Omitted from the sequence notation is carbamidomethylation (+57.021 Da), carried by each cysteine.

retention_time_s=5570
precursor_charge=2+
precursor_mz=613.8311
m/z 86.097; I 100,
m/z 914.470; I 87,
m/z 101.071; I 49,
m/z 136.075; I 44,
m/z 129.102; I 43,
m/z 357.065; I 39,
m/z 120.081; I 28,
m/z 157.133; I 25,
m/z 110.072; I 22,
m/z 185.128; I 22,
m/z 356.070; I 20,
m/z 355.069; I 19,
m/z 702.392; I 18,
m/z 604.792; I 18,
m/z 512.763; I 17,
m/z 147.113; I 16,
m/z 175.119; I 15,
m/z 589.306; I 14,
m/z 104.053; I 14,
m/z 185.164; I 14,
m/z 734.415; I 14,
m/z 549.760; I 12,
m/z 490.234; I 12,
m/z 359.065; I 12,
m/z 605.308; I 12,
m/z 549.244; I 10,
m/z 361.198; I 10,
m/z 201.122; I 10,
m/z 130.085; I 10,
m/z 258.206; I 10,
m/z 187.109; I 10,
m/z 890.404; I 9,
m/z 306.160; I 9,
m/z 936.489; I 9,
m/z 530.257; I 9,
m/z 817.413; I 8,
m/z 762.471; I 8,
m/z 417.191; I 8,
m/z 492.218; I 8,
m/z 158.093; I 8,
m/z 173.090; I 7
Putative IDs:
- ALQPDIVEWR 99%
Matched intensity: 45%
Cleavages seen: 7 of 9
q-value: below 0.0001
Protein's organism: Bacillus atrophaeus
Ions assigned:
| m/z | ion |
|---|---|
| 175.119 | y1 |
| 361.198 | y2 |
| 589.306 | y4 |
| 702.392 | y5 |
| 817.413 | y6 |
| 914.470 | y7 |
| 185.128 | b2 |
| 158.093 | y1-NH3 |
| 512.763 | y8-H2O(2+) |
| 157.133 | a2 |
| 86.097 | imm. L/I |
| 101.071 | imm. Q |

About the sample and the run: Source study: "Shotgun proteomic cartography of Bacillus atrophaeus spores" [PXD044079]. Species sampled: Bacillus atrophaeus ATCC 9372. Recorded for this sample: strain: ATCC 9372; material: spores; extract: SDS-PAGE single band, trypsin digest. Proteins were cut into peptides with trypsin. The peptides were measured on Q Exactive HF.